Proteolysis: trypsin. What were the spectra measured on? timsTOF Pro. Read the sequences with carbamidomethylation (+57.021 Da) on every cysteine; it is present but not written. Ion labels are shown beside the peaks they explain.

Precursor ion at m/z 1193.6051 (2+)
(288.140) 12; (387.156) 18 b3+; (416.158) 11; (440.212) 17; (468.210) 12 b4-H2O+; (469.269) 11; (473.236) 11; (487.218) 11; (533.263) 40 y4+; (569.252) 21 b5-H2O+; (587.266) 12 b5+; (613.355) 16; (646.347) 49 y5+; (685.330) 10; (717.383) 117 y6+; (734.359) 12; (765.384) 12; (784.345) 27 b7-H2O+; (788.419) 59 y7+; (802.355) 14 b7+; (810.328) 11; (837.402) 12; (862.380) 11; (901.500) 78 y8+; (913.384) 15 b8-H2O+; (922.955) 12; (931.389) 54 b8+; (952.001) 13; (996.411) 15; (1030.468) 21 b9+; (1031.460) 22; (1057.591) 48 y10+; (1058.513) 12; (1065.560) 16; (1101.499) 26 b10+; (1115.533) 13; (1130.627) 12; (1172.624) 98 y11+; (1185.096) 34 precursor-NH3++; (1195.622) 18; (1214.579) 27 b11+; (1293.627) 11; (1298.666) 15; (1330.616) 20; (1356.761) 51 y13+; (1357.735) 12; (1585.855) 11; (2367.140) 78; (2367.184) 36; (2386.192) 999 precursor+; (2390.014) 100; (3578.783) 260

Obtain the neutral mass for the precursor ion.
In daltons, 2385.196, from (m/z − 1.00728) × 2.

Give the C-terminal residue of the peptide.
Arginine, symbol R.

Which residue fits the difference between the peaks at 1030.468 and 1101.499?
The interval measures 71.031 and matches alanine (A), residue mass 71.037.

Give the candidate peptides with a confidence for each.
EQEVTSQEVALDGVLAALQETR
Assignment confidence: 99%

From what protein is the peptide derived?
Pentraxin 3 (ptx3a, A0A8D0D8I8, Sander lucioperca), residues 208 to 229.

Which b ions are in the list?
b3, b5, b7, b8, b9, b10 and b11.

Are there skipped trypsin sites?
None were missed.